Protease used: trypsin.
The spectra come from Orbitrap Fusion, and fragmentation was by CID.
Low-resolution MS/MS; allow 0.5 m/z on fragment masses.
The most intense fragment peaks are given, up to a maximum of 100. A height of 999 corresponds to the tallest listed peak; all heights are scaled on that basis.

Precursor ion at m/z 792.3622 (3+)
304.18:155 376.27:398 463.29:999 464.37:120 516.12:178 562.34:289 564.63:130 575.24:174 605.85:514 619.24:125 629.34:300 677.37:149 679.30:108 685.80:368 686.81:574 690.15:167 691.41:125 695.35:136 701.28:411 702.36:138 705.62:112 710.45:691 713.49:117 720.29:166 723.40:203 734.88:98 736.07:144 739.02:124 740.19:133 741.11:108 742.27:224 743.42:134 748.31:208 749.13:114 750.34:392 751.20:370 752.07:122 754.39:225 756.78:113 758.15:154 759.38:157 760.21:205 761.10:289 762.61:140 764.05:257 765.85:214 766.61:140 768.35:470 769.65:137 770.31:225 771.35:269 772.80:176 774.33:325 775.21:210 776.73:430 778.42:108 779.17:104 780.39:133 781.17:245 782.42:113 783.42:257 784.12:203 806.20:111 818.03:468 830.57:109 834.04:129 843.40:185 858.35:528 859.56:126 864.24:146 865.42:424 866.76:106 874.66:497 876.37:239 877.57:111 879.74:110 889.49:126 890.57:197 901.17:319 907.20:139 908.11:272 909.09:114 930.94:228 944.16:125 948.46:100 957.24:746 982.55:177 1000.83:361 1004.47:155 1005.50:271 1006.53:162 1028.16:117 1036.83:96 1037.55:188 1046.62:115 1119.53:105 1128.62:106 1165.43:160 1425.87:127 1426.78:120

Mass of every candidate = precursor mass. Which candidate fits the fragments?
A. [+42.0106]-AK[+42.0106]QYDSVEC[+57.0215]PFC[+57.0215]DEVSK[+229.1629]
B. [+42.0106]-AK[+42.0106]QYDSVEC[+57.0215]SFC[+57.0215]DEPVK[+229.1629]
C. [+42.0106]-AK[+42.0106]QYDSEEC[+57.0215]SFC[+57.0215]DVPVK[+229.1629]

A, [+42.0106]-AK[+42.0106]QYDSVEC[+57.0215]PFC[+57.0215]DEVSK[+229.1629].

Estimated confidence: 0.99
Ions assigned: [(376.27, "y1"), (463.29, "y2"), (464.37, "y2 13C"), (562.34, "y3"), (575.24, "b4"), (605.85, "y8(2+)"), (685.80, "y9(2+)"), (691.41, "y4"), (705.62, "b11(2+)"), (750.34, "y10(2+)"), (759.38, "b6-18"), (858.35, "b7-18"), (876.37, "b7"), (901.17, "y13(2+)"), (957.24, "b15(2+)"), (982.55, "y14(2+)"), (1000.83, "b16(2+)"), (1005.50, "b8"), (1006.53, "b8 13C"), (1046.62, "y15(2+)"), (1165.43, "b9")]